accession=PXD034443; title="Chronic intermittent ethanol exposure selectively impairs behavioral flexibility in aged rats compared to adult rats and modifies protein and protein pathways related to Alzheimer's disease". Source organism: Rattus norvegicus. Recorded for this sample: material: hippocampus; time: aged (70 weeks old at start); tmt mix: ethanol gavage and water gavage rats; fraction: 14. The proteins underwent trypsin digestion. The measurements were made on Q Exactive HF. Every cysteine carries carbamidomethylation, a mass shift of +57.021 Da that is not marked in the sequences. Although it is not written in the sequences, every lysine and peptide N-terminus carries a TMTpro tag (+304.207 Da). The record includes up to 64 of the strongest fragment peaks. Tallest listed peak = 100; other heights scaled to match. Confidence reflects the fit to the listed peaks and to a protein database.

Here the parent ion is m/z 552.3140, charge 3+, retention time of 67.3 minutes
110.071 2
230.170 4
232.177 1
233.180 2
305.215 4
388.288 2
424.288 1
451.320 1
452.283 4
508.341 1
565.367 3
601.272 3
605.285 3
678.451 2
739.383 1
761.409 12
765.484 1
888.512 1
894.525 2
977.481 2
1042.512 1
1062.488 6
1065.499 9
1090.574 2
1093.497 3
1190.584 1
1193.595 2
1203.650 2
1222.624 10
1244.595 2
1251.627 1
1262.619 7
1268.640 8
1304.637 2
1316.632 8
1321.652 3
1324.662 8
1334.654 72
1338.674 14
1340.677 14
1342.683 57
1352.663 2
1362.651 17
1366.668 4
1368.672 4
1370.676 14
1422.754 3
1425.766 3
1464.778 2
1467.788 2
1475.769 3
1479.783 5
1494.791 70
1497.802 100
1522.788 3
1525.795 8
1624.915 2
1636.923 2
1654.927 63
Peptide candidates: unassigned